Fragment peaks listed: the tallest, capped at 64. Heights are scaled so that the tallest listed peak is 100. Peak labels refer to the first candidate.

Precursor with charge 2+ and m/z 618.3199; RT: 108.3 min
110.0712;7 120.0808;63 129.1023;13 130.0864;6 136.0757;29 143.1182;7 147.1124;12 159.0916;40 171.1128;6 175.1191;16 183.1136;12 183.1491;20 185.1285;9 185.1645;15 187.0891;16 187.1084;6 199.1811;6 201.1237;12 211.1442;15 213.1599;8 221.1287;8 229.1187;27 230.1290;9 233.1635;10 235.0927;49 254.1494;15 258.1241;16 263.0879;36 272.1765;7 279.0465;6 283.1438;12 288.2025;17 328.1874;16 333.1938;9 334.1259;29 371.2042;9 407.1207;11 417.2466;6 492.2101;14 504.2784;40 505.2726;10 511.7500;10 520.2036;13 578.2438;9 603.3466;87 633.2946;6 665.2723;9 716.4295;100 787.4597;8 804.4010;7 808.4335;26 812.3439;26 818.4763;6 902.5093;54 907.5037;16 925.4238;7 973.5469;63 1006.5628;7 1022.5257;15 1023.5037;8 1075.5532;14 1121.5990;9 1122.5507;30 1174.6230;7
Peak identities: y(1) +R at 175.12; y(2) +L at 288.20; y(3) +E at 417.25; y(4) +S at 504.28; y(5) +V at 603.35; y(6) +L at 716.43; y(7) +W at 902.51; y(8) +A at 973.55; y(9) +C(mmts) at 1122.55; b(2) +LC(mmts) at 263.09; b(3) +A at 334.13; b(4) +W at 520.20; b(5) +L at 633.29; a(2) at 235.09; a(4) at 492.21; int(LV-CO) at 185.16; int(VS) at 187.11; int(LV) at 213.16; int(AW-CO) at 230.13; int(AW) at 258.12; int(C(mmts)AW) at 407.12; Imm-W at 159.09
Top hit: LC(mmts)AWLVSELR
Assignment confidence: confident, 99%
Mass error: +4.1 ppm; Explained intensity: 55%; Bonds covered: 9 of 9; Source protein: Protein FAM98A (Fam98a, Q5FWT1); Protein positions: 45-54; Protein's organism: Rattus norvegicus
Probably mixed in: IDVVGFSALWK, 2+, precursor 617.85. Ions: y(1) at 147.11; b(2) at 229.12; b(3) at 328.19; y(2) at 333.19; y(7) at 808.43; y(8) at 907.50; y(10) at 1121.60

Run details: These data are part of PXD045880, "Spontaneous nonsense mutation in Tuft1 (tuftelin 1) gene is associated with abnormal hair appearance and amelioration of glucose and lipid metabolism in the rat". Derived from Rattus norvegicus. Experimental condition: strain: BXH6 recombinant inbred; material: liver; genotype: wild type. Proteolysis: trypsin. Fragmentation by HCD; spectra measured on Orbitrap Exploris 480.